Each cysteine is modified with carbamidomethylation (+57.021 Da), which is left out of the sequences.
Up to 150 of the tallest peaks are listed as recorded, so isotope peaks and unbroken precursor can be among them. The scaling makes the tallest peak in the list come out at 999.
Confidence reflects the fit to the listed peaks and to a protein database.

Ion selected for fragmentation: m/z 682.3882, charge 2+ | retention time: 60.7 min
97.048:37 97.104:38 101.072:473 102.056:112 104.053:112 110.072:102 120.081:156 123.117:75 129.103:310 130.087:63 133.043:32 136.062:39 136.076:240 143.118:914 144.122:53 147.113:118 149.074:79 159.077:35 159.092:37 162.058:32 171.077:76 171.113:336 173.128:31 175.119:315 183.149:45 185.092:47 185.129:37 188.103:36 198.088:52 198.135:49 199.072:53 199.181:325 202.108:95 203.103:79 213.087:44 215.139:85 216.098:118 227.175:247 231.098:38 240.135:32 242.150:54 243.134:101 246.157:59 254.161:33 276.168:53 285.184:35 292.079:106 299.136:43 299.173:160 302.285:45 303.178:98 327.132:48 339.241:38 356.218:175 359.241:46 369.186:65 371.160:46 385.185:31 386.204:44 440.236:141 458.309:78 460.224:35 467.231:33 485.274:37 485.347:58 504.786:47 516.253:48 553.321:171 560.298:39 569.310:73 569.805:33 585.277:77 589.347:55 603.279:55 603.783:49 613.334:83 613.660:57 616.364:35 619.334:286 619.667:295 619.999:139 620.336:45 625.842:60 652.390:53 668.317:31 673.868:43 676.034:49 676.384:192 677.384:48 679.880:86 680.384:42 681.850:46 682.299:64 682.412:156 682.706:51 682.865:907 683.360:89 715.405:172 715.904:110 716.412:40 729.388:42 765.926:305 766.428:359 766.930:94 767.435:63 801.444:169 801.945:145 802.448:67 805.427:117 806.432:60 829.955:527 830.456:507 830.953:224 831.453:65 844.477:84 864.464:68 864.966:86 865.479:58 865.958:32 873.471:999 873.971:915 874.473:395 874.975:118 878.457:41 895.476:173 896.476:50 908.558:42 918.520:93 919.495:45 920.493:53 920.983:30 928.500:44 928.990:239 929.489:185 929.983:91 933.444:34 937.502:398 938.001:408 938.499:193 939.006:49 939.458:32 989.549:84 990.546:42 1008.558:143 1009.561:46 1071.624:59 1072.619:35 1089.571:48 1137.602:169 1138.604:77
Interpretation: LLELENVLHQR (prob. 0.99)
Modified residues: none; Chemical formula: C60H102N18O18; Error: -0.1 ppm; Intensity explained: 19%; Cleavages seen: 10 of 10; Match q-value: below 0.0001; Source protein: ATP-dependent Clp protease ATP-binding subunit clpA homolog (clpC, D1J7B8); Neutral mass: 1362.762 Da; Residues the ladder does not order: none
Annotation:
- 101.072: imm Q
- 766.428: y6
- 199.181: a2
- 175.119: y1
- 227.175: b2
- 356.218: b3
- 895.476: y7
- 553.321: y4
- 1137.602: y9
- 1008.558: y8
- 440.236: y3
- 102.056: imm E
- 110.072: imm H
- 303.178: y2
- 1138.604: y9 M+1
- 569.310: y9²⁺
- 767.435: y6 M+1
- 625.842: y10²⁺
- 652.390: y5
- 896.476: y7 M+1
- 504.786: y8²⁺
- 1009.561: y8 M+1
- 878.457: y7-NH3
- 560.298: y9-H2O²⁺

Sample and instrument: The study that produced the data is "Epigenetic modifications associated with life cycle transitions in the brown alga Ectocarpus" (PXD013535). Sample organism: Ectocarpus siliculosus. The study surveys histone post-translational modifications in the brown alga Ectocarpus by mass spectrometry of gel-purified histones. It combines this census with ChIP-seq and RNA-seq of sporophyte and gametophyte generations to relate histone marks to generation-biased gene expression. The deposited runs are identification runs. Experimental condition: strain: Ec32; material: histones from isolated nuclei; extract: acid-extracted histones, SDS-PAGE gel band, protease digest. Proteolysis: trypsin. Acquired on Q Exactive HF-X with HCD.